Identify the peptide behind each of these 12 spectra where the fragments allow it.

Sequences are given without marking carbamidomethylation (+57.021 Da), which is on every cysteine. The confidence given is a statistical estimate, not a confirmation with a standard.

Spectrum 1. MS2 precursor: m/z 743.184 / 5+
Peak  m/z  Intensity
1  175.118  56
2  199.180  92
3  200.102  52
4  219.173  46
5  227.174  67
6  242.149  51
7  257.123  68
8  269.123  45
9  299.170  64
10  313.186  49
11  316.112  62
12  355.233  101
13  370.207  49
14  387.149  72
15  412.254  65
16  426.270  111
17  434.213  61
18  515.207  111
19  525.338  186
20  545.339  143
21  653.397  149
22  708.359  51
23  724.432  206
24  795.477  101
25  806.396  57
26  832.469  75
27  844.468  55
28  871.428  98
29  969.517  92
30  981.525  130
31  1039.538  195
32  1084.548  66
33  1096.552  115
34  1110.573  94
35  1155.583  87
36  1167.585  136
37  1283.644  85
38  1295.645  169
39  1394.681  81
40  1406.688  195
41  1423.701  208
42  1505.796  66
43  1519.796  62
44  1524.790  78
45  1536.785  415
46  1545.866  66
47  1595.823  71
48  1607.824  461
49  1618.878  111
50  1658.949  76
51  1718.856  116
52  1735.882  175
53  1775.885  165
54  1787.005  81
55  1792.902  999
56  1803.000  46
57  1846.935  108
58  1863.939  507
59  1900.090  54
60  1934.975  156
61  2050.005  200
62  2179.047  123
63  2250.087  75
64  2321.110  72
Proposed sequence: no peptide assigned

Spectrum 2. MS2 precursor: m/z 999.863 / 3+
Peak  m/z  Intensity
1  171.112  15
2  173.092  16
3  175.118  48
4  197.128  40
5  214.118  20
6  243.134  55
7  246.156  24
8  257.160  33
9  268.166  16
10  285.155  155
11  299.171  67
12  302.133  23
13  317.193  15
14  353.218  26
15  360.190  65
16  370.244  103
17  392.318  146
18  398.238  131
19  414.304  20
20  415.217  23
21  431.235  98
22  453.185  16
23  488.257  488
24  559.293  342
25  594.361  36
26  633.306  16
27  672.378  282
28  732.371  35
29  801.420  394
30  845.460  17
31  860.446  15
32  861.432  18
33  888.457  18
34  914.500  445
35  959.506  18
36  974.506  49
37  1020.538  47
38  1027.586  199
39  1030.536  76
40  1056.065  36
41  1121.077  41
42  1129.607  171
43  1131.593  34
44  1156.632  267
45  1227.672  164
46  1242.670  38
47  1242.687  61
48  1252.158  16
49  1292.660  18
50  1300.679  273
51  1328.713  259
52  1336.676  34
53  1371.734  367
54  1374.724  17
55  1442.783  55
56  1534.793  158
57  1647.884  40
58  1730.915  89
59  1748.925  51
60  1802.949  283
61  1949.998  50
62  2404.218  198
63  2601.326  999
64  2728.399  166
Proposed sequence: IGVGAPVYMAAVLEYLTAEILELAGNAAR, carrying a sodium ion in place of a proton (+21.982 Da) at an undetermined site
P(correct): 90%
Fragment matches: 175.118 y1+, 246.156 y2+, 317.193 y3+, 431.235 y4+, 488.257 y5+, 559.293 y6+, 672.378 y7+, 801.420 y8+, 914.500 y9+, 1027.586 y10+, 1121.077 y21++, 2404.218 y22+, 1300.679 y24++, 2728.399 y26+, 171.112 b2+, 398.238 b5+, 594.361 b7+, 888.457 b9+, 959.506 b10+, 1030.536 b11+, 1129.607 b12+, 1242.687 b13+, 1371.734 b14+, 1534.793 b15+, 1647.884 b16+, 1748.925 b17+, 1730.915 b17-H2O+, 370.244 a5+, 173.092 int. TA, 197.128 int. PV, 214.118 int. GVG, 243.134 int. LE, 268.166 int. APV, 285.155 int. GVGA, 360.190 int. PVY, 633.306 int. PVYMAA

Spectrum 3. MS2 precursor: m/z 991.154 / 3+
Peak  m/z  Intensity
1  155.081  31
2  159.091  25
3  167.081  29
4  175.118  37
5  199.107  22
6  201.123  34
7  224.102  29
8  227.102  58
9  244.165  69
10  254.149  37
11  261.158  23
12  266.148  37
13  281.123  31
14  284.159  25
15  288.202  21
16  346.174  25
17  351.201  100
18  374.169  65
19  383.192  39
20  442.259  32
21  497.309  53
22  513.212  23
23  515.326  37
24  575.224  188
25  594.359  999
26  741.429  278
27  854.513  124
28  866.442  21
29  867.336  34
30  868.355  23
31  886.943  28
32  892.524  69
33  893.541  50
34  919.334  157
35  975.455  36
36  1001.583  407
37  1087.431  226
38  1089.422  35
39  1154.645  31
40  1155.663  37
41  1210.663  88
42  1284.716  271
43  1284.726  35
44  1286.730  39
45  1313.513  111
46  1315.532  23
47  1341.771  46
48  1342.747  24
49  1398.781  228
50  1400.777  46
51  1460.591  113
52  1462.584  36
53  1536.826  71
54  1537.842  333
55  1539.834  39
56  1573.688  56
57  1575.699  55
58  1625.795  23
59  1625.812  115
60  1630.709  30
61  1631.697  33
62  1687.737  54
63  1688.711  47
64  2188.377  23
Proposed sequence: YGPPCPSCPAPEFLGGPSVFLFPPK[+27.9949]PK
P(correct): 90%
Fragment matches: 244.165 y2+, 497.309 y4+, 594.359 y5+, 741.429 y6+, 854.513 y7+, 1001.583 y8+, 1284.726 y11+, 1341.771 y12+, 1398.781 y13+, 575.224 b5+, 919.334 b8+, 1087.431 b10+, 1313.513 b12+, 1460.591 b13+, 1573.688 b14+, 1630.709 b15+, 1687.737 b16+, 155.081 int. GP, 199.107 int. PE-CO, 227.102 int. PE, 254.149 int. PK[+27.9949], 261.158 int. FL, 266.148 int. PAP, 284.159 int. PSV, 351.201 int. PPK[+27.9949], 374.169 int. PEF, 513.212 int. PSCPA

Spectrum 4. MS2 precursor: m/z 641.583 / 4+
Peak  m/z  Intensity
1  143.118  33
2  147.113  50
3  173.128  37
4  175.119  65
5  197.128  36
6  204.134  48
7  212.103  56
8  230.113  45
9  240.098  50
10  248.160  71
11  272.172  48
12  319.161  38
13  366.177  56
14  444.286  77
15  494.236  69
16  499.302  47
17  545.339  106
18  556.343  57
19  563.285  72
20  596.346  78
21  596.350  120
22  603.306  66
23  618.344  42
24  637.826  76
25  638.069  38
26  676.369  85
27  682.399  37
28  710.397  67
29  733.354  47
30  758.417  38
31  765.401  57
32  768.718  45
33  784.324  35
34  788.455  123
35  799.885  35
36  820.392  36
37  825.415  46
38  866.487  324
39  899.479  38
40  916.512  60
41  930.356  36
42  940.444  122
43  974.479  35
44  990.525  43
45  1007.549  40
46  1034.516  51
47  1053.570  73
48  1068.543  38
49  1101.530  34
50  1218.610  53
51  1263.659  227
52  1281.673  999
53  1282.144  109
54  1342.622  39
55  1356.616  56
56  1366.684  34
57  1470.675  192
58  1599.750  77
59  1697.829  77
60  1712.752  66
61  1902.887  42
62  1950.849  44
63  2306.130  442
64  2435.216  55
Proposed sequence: no confident match

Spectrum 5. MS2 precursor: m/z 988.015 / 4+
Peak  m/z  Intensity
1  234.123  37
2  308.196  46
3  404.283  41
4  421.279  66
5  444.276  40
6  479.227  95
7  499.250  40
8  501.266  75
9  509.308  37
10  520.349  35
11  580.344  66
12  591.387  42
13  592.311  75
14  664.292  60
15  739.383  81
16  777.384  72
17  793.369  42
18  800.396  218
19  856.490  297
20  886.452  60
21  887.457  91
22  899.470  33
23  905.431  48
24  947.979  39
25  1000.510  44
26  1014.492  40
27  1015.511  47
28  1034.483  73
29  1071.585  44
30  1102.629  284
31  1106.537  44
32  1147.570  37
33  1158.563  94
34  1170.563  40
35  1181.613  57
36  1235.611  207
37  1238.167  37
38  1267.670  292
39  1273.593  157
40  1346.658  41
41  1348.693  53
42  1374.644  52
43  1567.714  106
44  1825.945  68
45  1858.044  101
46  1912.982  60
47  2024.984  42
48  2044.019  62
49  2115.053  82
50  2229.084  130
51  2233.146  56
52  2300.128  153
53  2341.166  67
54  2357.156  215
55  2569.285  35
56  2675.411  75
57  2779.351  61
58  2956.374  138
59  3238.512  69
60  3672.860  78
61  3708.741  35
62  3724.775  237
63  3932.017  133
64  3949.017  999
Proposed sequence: [+26.0157]-LHEEEIQELQAQIQEQHVQIDVDVSKPDLTAALR
P(correct): 25%
Fragment matches: 856.490 y8+, 1181.613 y21++, 1238.167 y22++, 3672.860 y32+, 664.292 b5+, 777.384 b6+, 905.431 b7+, 1034.483 b8+, 1147.570 b9+, 1346.658 b11+, 2779.351 b23+, 3949.017 p+

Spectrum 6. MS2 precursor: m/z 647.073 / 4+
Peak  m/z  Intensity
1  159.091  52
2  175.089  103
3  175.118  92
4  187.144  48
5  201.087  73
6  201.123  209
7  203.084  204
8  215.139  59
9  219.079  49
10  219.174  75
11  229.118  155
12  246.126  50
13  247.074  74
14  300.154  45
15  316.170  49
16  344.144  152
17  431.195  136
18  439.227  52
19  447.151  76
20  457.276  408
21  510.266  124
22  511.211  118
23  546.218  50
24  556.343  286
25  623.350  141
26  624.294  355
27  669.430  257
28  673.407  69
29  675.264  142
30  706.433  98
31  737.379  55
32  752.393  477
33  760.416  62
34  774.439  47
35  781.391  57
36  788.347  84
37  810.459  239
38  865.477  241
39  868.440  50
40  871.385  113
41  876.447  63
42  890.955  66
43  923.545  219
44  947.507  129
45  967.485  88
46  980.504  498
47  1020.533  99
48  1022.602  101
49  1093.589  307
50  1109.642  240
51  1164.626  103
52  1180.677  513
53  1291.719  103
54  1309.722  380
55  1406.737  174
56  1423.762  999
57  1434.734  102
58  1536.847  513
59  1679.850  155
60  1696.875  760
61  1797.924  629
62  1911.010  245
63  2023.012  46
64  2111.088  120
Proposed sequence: VEDMAELTCLNEASVLHNLK[+14.0157]ER
P(correct): 70%
Close rivals: VEDMAELTCLNEASVLHNLKE[+14.0157]R, 15%
Fragment matches (first sequence): 175.118 y1+, 810.459 y6+, 923.545 y7+, 1022.602 y8+, 1109.642 y9+, 1180.677 y10+, 1309.722 y11+, 1423.762 y12+, 1536.847 y13+, 1696.875 y14+, 1797.924 y15+, 1911.010 y16+, 1020.533 y17++, 2111.088 y18+, 229.118 b2+, 344.144 b3+, 546.218 b5+, 675.264 b6+, 788.347 b7+, 1291.719 y11-H2O+, 1406.737 y12-NH3+, 760.416 y13-NH3++, 1679.850 y14-NH3+, 890.955 y15-NH3++, 2023.012 y17-NH3+, 871.385 b8-H2O+, 201.123 a2+, 175.089 int. MA-CO, 187.144 int. LT-CO, 201.087 int. AE, 203.084 int. MA, 215.139 int. LT, 219.079 int. DM-CO, 247.074 int. DM, 447.151 int. EDMA

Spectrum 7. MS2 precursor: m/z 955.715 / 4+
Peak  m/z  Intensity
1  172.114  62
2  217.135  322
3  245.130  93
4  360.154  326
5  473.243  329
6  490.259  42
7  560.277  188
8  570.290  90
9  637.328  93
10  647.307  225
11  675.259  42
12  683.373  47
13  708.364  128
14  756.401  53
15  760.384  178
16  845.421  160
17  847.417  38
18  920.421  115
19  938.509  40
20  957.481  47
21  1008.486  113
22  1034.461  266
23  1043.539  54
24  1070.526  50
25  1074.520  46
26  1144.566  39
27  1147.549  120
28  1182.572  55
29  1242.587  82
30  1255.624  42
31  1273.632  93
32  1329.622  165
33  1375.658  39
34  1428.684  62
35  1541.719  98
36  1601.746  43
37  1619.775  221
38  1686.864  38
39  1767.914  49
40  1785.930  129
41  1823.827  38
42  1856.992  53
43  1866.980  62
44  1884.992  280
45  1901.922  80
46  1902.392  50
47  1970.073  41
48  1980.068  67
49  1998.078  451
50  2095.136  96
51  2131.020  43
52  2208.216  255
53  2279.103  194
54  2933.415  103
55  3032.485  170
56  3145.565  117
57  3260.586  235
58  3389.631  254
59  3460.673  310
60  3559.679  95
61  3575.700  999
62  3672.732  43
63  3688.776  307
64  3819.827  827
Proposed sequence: MLDAEDIVNTARPDEK[+14.0157]AIMTYVSSFYHAFSGAQK
P(correct): 70%
Close rivals: MLDAEDIVNTARPDE[+14.0157]KAIMTYVSSFYHAFSGAQK, 15%
Fragment matches (first sequence): 490.259 y5+, 637.328 y6+, 708.364 y7+, 845.421 y8+, 1008.486 y9+, 1242.587 y11+, 1428.684 y13+, 1823.827 y16+, 2279.103 y20+, 2933.415 y26+, 3032.485 y27+, 3145.565 y28+, 3260.586 y29+, 3389.631 y30+, 3460.673 y31+, 3575.700 y32+, 3688.776 y33+, 245.130 b2+, 360.154 b3+, 675.259 b6+, 1541.719 b14+, 217.135 a2+, 3819.827 p+

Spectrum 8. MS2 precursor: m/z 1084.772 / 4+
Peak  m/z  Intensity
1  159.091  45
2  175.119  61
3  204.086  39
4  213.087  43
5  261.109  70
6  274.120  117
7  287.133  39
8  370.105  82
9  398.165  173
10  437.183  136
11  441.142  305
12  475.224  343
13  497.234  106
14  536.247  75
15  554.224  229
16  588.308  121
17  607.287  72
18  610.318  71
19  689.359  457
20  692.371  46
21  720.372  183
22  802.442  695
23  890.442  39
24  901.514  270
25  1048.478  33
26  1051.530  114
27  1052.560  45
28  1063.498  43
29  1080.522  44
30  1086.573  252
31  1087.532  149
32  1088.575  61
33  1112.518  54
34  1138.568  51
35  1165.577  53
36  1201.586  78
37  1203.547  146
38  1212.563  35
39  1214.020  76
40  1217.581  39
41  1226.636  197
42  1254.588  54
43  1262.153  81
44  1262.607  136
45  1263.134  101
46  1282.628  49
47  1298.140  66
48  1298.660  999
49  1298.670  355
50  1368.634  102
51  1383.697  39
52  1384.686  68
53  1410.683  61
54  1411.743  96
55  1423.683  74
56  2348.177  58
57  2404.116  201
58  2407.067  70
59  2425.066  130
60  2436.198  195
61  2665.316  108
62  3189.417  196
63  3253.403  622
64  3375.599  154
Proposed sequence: LCYVALDFE[+14.0157]NEMATAASSSSLEK[+14.0157]SYELPDGQVITIGNER
P(correct): 20%
Close rivals: LCYVALDFENE[+14.0157]MATAASSSSLEK[+14.0157]SYELPDGQVITIGNER, 20%; LCYVALD[+14.0157]FENEMATAASSSSLEK[+14.0157]SYELPDGQVITIGNER, 15%
Fragment matches (first sequence): 175.119 y1+, 475.224 y4+, 588.308 y5+, 689.359 y6+, 802.442 y7+, 901.514 y8+, 1086.573 y10+, 1298.670 y12+, 1411.743 y13+, 2436.198 y22+, 1262.153 y23++, 2665.316 y25+, 1383.697 y26++, 274.120 b2+, 437.183 b3+, 536.247 b4+, 607.287 b5+, 720.372 b6+, 1368.634 b11+, 2404.116 b22+, 287.133 y2-NH3+, 1410.683 y27-NH3++, 1080.522 p-NH3++++, 213.087 int. PD, 398.165 int. PDGQ, 497.234 int. PDGQV, 610.318 int. PDGQVI

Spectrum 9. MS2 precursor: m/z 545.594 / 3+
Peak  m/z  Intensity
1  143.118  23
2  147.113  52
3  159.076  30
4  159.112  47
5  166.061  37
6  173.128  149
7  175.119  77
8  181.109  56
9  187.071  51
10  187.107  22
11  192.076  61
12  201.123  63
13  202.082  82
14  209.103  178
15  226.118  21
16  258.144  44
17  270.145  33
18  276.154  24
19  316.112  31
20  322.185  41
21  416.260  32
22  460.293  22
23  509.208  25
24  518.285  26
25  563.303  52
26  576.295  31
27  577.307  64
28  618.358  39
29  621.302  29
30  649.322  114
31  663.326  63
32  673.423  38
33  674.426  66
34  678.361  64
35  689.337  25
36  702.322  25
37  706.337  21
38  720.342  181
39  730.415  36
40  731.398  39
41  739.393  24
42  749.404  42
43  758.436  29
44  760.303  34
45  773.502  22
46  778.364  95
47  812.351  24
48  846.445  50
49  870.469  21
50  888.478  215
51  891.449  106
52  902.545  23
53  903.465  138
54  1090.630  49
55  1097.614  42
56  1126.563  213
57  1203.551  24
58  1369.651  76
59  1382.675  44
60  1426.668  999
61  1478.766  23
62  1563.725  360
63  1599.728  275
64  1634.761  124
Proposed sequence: unassigned

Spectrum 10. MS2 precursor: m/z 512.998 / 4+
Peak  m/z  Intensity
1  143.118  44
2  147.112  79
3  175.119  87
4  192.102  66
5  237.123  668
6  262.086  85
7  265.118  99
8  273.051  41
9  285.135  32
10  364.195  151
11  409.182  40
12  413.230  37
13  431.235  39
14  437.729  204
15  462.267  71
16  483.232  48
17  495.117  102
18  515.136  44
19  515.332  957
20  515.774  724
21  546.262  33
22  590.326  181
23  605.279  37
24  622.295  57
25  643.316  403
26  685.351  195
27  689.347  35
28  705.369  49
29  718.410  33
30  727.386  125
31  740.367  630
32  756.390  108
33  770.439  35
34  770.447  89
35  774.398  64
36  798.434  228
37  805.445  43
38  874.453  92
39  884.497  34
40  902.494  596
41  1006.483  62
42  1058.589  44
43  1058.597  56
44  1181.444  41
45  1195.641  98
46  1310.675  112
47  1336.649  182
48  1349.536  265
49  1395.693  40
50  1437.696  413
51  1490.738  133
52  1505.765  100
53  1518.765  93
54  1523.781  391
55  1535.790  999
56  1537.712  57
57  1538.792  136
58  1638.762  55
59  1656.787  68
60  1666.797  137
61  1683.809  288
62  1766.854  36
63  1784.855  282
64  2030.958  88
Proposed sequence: TYTCNVDHK[+42.0106]PSNTKVDK
P(correct): 70%
Close rivals: TYTCNVDHKPSNTK[+42.0106]VDK, 10%; TYTCNVDHKPSNTKVDK[+42.0106], 5%
Fragment matches (first sequence): 147.112 y1+, 1058.589 y9+, 1195.641 y10+, 1310.675 y11+, 705.369 y12++, 1523.781 y13+, 1683.809 y14+, 1784.855 y15+, 265.118 b2+, 774.398 y7-NH3+, 1505.765 y13-H2O+, 1666.797 y14-NH3+, 1766.854 y15-H2O+, 237.123 a2+, 143.118 K(ac) immonium

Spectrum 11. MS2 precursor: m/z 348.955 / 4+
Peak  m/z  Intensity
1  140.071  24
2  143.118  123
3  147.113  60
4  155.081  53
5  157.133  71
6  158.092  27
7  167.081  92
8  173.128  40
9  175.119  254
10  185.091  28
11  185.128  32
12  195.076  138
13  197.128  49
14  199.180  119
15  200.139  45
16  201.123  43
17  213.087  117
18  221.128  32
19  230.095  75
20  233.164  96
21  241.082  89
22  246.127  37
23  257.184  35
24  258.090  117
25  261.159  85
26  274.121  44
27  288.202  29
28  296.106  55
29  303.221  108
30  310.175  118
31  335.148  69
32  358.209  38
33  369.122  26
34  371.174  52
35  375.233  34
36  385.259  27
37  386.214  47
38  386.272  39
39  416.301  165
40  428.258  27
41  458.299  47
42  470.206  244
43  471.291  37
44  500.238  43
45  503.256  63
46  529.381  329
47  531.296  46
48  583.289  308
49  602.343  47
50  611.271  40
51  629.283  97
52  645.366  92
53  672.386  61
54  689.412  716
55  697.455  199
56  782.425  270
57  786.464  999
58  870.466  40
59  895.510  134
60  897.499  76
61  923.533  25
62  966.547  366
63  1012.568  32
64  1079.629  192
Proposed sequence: EAILAIHK[+14.0157]EAQR
P(correct): 90%
Fragment matches: 175.119 y1+, 503.256 y4+, 645.366 y5+, 782.425 y6+, 895.510 y7+, 966.547 y8+, 1079.629 y9+, 158.092 y1-NH3+

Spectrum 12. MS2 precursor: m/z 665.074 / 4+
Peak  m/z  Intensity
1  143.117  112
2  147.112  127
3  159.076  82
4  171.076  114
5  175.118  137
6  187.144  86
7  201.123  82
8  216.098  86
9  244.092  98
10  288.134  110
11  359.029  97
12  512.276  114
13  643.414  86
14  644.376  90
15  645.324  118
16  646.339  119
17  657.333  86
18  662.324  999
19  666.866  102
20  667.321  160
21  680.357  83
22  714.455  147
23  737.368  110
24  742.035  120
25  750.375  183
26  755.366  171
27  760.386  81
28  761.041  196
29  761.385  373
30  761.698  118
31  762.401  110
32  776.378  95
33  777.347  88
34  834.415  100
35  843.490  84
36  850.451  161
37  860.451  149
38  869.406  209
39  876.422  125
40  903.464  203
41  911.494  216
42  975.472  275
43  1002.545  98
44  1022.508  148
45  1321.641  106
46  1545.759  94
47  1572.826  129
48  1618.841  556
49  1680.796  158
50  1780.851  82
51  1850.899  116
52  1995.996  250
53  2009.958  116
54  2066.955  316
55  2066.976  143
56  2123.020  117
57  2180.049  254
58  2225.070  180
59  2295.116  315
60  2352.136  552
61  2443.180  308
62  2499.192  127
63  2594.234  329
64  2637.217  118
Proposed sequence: none found

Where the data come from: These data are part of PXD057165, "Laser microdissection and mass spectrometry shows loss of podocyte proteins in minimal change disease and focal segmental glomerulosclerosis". The sample under study is from Homo sapiens. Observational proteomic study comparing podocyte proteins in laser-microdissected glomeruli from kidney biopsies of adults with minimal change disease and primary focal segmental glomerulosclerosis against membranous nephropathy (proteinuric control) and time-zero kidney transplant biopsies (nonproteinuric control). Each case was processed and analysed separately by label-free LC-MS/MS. The protein sample was treated with trypsin for digestion. For these measurements the instrument was Q Exactive.